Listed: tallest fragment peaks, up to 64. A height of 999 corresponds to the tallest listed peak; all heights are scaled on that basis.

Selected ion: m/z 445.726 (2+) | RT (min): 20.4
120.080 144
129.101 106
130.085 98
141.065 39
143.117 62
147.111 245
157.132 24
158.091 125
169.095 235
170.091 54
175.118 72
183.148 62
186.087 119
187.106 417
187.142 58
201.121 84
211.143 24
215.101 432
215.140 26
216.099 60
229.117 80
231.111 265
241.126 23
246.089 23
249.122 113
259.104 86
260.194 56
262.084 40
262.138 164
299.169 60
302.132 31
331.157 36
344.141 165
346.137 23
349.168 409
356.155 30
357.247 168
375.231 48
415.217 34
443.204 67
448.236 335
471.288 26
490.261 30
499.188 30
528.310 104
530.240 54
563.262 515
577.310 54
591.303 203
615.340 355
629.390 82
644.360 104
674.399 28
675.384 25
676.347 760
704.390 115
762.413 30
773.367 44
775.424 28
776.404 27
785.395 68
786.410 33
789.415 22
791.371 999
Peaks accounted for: y1-H2O = 129.101, y1-NH3 = 130.085, y1 = 147.111, a2 = 187.106, internal-DI-CO = 201.121, b2 = 215.101, internal-DI = 229.117, y2 = 262.138, internal-DVS = 302.132, y3-H2O = 331.157, internal-DID = 344.141, y3 = 349.168, internal-IDVS = 415.217, y4 = 448.236, y5 = 563.262, y6 = 676.347, y7-H2O = 773.367, y7 = 791.371
Best candidate: VDIDVSDK 0.99
Elemental formula: C37H63N9O16
Calculated mass: 889.4393 Da
Explained intensity: 58%
Cleavages seen: 7 of 7
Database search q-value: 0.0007
Measured neutral mass: 889.437 Da

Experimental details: The proteins underwent trypsin digestion. Instrument: Orbitrap Exploris 480 (fragmentation by HCD).